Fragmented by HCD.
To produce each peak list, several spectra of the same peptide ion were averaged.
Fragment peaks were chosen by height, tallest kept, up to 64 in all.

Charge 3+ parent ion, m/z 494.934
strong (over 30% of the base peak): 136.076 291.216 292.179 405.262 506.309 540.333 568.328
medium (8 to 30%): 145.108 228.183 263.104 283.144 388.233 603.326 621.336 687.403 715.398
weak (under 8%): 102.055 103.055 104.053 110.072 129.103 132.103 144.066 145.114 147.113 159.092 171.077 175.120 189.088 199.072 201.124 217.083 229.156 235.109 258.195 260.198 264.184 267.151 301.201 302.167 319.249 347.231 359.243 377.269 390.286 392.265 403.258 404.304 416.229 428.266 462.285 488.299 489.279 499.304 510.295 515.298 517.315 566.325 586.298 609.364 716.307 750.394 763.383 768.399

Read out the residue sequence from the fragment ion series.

The precursor ion (m/z 494.934, charge 3+) has a neutral mass of 1481.780 Da.

y series (read from the C-terminus; start 19.018, water plus a proton):
y1 291.216: +272.198 = K(+144.10)
y3 506.309: +215.093 = a gap that could be N + T, or Q + S
y4 621.336: +115.027 = D
y5 768.399: +147.063 = F
How far from the last y ion to MH+? 714.39 = a gap, not read here

b series (read from the N-terminus; start 1.007, a proton):
b1 292.179: +291.172 = F with the terminal +144.10
b2 405.262: +113.083 = L/I
b3 568.328: +163.066 = Y
b4 715.398: +147.070 = F

Reading, N- to C-terminus: [+144.1021]-FLYFFD<215.093>K[+144.1021] (unresolved stretches are given as masses). Leu and Ile weigh the same, so both are written L.

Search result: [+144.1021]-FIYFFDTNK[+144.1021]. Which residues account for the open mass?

215.093 Da is TN, whose residues add up to 215.091.
Whole peptide: calculated 1481.780 Da, measured 1481.780.

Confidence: 99%
Peak assignments:
mz,ion
291.216,y1
506.309,y3
621.336,y4
768.399,y5
292.179,b1
405.262,b2
568.328,b3
715.398,b4
388.233,y2-NH3
488.299,y3-H2O
489.279,y3-NH3
603.326,y4-H2O
302.167,y4-H2O++
750.394,y5-H2O
264.184,a1
377.269,a2
540.333,a3
687.403,a4
189.088,internal DT-CO
199.072,internal DT-H2O
217.083,internal DT
235.109,internal FD-CO
263.104,internal FD
136.076,immonium Y
145.108,whole tag